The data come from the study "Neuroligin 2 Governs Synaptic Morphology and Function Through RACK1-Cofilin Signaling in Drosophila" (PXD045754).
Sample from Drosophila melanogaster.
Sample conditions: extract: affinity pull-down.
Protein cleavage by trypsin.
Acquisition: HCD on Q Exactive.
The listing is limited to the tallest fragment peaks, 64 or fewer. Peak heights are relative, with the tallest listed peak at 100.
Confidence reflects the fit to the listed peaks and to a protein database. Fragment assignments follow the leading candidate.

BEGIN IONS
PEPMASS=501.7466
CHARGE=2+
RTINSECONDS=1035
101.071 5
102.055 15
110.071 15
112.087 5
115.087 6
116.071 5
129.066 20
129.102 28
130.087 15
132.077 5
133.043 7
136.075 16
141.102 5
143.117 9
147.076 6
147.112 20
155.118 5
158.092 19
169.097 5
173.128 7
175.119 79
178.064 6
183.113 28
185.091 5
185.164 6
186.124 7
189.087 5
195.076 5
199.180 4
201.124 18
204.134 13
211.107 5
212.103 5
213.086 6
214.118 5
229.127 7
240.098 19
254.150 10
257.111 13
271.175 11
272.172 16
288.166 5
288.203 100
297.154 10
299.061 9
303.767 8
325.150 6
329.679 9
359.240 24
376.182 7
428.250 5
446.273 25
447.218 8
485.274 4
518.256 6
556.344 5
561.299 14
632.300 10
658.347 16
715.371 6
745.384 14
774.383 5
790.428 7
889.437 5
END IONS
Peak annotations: Q immonium (101.071), a1 (102.055), R-NH3 immonium (112.087), y1-NH3 (158.092), y1 (175.119), int. SP (185.091), int. PD (213.086), b2-H2O (240.098), y2-NH3 (271.175), y2 (288.203), y6²⁺ (329.679), y4 (446.273), y5 (561.299), y6 (658.347), y7 (745.384)
Call: EQSPDGTLR 0.99
Mods: none; Formula: C40H67N13O17; Calculated mass: 1001.4778 Da; Mass error: +0.9 ppm; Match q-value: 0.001; Protein match: Short stop, isoform O (shot, E1JH63); Residues: 4972-4980; Protein's organism: Drosophila melanogaster; Stretches of unproven order: E1-Q2, G6-T7